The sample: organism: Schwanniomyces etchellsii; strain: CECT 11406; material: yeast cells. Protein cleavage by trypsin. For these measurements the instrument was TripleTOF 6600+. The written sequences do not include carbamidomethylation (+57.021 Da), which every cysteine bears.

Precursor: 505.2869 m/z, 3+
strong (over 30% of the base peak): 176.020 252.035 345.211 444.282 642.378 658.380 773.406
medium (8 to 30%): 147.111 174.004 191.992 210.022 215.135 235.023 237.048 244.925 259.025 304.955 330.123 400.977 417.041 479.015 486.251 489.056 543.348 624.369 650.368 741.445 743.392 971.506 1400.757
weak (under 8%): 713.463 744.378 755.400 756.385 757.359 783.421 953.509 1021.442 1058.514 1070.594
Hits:
* LTKIDAVDDVVPTK (almost certain, 99%)
PTMs: none
Error: -0.7 ppm
Explained intensity: 61%
Bonds covered: 9 of 13
Neutral mass: 1512.839 Da
Order not shown by the fragments: K3-A6, P12-T13
Ions assigned: y1 = 147.111, b2 = 215.135, y3 = 345.211, y4 = 444.282, b9 2+ = 486.251, y5 = 543.348, b6-H2O = 624.369, b6 = 642.378, y12 2+ = 650.368, y6 = 658.380, b7 = 741.445, y7-H2O = 755.400, y7-NH3 = 756.385, y7 = 773.406, b9-H2O = 953.509, b9 = 971.506, b10 = 1070.594, y13 = 1400.757